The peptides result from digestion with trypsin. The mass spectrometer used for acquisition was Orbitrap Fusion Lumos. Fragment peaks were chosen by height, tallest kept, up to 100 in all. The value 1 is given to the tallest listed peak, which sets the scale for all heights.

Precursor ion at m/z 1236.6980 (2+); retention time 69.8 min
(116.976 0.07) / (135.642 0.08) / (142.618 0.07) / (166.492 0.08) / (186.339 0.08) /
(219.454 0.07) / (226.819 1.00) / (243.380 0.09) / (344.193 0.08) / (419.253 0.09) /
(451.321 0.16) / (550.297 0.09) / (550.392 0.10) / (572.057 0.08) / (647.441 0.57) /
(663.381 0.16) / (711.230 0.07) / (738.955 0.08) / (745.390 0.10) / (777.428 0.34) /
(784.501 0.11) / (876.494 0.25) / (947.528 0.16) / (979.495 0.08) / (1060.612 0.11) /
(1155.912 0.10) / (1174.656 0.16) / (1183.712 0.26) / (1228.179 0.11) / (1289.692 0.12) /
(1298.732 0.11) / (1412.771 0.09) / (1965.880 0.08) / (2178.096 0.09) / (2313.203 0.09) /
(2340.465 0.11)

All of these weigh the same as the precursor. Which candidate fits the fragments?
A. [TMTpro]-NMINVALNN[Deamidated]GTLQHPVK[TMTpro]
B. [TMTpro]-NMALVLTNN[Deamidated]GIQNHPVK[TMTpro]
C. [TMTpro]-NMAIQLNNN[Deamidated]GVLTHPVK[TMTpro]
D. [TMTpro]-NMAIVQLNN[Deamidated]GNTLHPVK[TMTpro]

Choice A ([TMTpro]-NMINVALNN[Deamidated]GTLQHPVK[TMTpro]).

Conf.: high
Peak annotations: 647.441 y3; 777.428 b4; 1183.712 y8; 876.494 b5; 451.321 y1; 663.381 b3; 947.528 b6; 1174.656 b8; 1289.692 b9; 784.501 y4; 1228.179 p-NH3++; 1060.612 b7; 1298.732 y9; 550.392 y2; 550.297 b2; 419.253 b1; 1412.771 y10